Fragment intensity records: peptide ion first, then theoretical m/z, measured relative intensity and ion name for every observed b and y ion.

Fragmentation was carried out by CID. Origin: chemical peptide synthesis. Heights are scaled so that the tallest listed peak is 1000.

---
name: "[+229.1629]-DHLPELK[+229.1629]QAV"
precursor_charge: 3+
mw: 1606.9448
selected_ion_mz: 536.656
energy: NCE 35
mz_array: [298.174, 317.182, 345.197, 346.700, 411.221, 458.787, 467.763, 482.256, 507.313, 563.855, 595.340, 632.385, 646.392, 674.440, 710.422, 787.524, 821.435, 916.567, 1013.619]
intensity_array: [56, 28, 28, 28, 250, 28, 222, 389, 694, 167, 1000, 28, 778, 167, 83, 139, 28, 28, 83]
label: ["b(3)++", "y(3)", "b(1)", "b(4)++", "b(5)++", "y(6)++", "b(6)++", "b(2)", "y(7)++", "y(8)++", "b(3)", "y(9)++", "b(7)++", "y(4)", "b(8)++", "y(5)", "b(5)", "y(6)", "y(7)"]

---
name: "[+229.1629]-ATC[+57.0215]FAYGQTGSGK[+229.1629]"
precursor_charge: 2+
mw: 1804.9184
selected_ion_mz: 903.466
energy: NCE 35
mz_array: [301.207, 376.276, 402.255, 432.243, 433.297, 520.329, 562.286, 577.351, 678.398, 709.354, 753.366, 780.391, 806.457, 863.478, 943.455, 1000.476, 1026.542, 1097.579, 1128.535, 1229.582, 1244.647, 1286.604, 1373.636, 1404.678, 1430.657, 1505.726]
intensity_array: [120, 340, 160, 10, 170, 100, 270, 390, 490, 460, 50, 800, 170, 1000, 640, 210, 740, 450, 410, 190, 300, 80, 150, 160, 160, 280]
label: ["b(1)", "y(1)", "b(2)", "y(7)++", "y(2)", "y(3)", "b(3)", "y(4)", "y(5)", "b(4)", "y(12)++", "b(5)", "y(6)", "y(7)", "b(6)", "b(7)", "y(8)", "y(9)", "b(8)", "b(9)", "y(10)", "b(10)", "b(11)", "y(11)", "b(12)", "y(12)"]

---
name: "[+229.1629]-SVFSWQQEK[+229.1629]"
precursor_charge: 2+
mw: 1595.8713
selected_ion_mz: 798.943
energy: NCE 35
mz_array: [317.202, 376.276, 416.271, 505.318, 563.339, 633.377, 650.371, 761.435, 836.450, 947.515, 964.509, 1034.547, 1092.568, 1181.615, 1221.610, 1280.684]
intensity_array: [280, 520, 400, 220, 600, 470, 500, 430, 250, 590, 430, 1000, 280, 800, 610, 330]
label: ["b(1)", "y(1)", "b(2)", "y(2)", "b(3)", "y(3)", "b(4)", "y(4)", "b(5)", "y(5)", "b(6)", "y(6)", "b(7)", "y(7)", "b(8)", "y(8)"]

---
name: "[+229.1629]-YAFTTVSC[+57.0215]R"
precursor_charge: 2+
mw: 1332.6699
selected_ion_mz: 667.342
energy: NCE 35
mz_array: [335.150, 393.234, 422.182, 464.271, 471.229, 521.250, 611.339, 622.298, 712.387, 723.345, 813.434, 870.414, 912.503, 941.451, 999.535, 1159.566]
intensity_array: [60, 730, 160, 730, 20, 190, 660, 740, 480, 430, 490, 800, 470, 1000, 380, 150]
label: ["y(2)", "b(1)", "y(3)", "b(2)", "y(8)++", "y(4)", "b(3)", "y(5)", "b(4)", "y(6)", "b(5)", "y(7)", "b(6)", "y(8)", "b(7)", "b(8)"]

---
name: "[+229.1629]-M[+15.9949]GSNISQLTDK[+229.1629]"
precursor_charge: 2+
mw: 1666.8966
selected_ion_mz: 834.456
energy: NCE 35
mz_array: [376.276, 377.206, 434.227, 491.303, 517.308, 521.259, 592.350, 635.302, 705.434, 748.386, 920.525, 963.477, 1033.609, 1076.561, 1147.652, 1177.608, 1234.684, 1291.706, 1292.635]
intensity_array: [1000, 160, 10, 130, 40, 20, 200, 60, 170, 120, 390, 70, 100, 80, 80, 50, 40, 180, 540]
label: ["y(1)", "b(1)", "b(2)", "y(2)", "y(7)++", "b(3)", "y(3)", "b(4)", "y(4)", "b(5)", "y(6)", "b(7)", "y(7)", "b(8)", "y(8)", "b(9)", "y(9)", "y(10)", "b(10)"]

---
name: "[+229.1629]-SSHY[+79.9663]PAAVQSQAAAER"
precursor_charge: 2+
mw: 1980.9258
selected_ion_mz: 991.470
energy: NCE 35
mz_array: [317.202, 375.199, 404.234, 446.236, 517.273, 541.293, 599.812, 645.331, 669.308, 721.327, 732.363, 733.337, 768.856, 784.323, 789.857, 804.374, 833.373, 839.893, 860.422, 881.376, 904.414, 952.413, 959.490, 1023.450, 1030.528, 1101.565, 1122.518, 1198.617, 1250.577, 1337.609, 1441.647, 1465.667, 1536.705, 1578.706, 1607.742, 1665.738, 1678.779, 1807.821]
intensity_array: [20, 50, 80, 110, 110, 200, 10, 30, 40, 20, 210, 90, 50, 460, 60, 80, 60, 80, 280, 60, 130, 150, 750, 140, 100, 30, 230, 1000, 90, 50, 170, 10, 20, 90, 70, 50, 50, 130]
label: ["b(1)", "y(3)", "b(2)", "y(4)", "y(5)", "b(3)", "y(12)++", "y(6)", "b(10)++", "y(13)++", "y(7)", "b(11)++", "b(12)++", "b(4)", "y(14)++", "b(13)++", "y(15)++", "b(14)++", "y(8)", "b(5)", "b(15)++", "b(6)", "y(9)", "b(7)", "y(10)", "y(11)", "b(8)", "y(12)", "b(9)", "b(10)", "y(13)", "b(11)", "b(12)", "y(14)", "b(13)", "y(15)", "b(14)", "b(15)"]

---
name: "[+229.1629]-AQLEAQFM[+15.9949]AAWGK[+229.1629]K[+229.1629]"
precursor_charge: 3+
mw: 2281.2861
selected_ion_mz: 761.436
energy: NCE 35
mz_array: [488.821, 671.393, 733.534, 742.430, 790.555, 870.488, 976.634]
intensity_array: [125, 125, 250, 1000, 250, 250, 125]
label: ["y(4)++", "b(4)", "y(2)", "b(5)", "y(3)", "b(6)", "y(4)"]

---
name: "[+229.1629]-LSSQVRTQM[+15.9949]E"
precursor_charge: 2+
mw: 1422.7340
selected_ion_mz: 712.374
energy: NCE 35
mz_array: [343.254, 565.330, 638.848, 645.377, 680.303, 1081.494]
intensity_array: [19, 37, 37, 19, 1000, 19]
label: ["b(1)", "b(8)++", "b(9)++", "b(4)", "y(5)", "y(9)"]

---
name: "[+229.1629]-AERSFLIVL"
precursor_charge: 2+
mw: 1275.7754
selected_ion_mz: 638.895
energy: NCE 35
mz_array: [231.170, 301.207, 337.195, 410.729, 424.274, 430.250, 457.338, 467.271, 488.795, 523.813, 573.348, 586.351, 604.407, 673.383, 820.451, 847.540, 933.536, 976.583, 1046.620, 1145.688]
intensity_array: [60, 20, 40, 100, 10, 60, 10, 380, 20, 1000, 980, 20, 40, 20, 30, 50, 160, 20, 300, 30]
label: ["y(2)", "b(1)", "b(4)++", "b(5)++", "y(7)++", "b(2)", "y(4)", "b(6)++", "y(8)++", "b(7)++", "b(8)++", "b(3)", "y(5)", "b(4)", "b(5)", "y(7)", "b(6)", "y(8)", "b(7)", "b(8)"]

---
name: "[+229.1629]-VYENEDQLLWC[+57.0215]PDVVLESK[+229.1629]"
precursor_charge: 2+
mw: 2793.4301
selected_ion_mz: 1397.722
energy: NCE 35
mz_array: [463.308, 492.302, 592.350, 621.345, 705.434, 735.387, 804.503, 864.430, 903.571, 979.457, 1018.598, 1107.516, 1115.651, 1220.600, 1275.682, 1333.684, 1461.761, 1519.763, 1574.845, 1679.794, 1687.929, 1815.988, 1891.873, 1931.015, 1990.942]
intensity_array: [150, 50, 120, 120, 180, 100, 140, 150, 410, 760, 70, 430, 930, 620, 1000, 1000, 700, 450, 350, 310, 150, 190, 120, 60, 50]
label: ["y(2)", "b(2)", "y(3)", "b(3)", "y(4)", "b(4)", "y(5)", "b(5)", "y(6)", "b(6)", "y(7)", "b(7)", "y(8)", "b(8)", "y(9)", "b(9)", "y(10)", "b(10)", "y(11)", "b(11)", "y(12)", "y(13)", "b(13)", "y(14)", "b(14)"]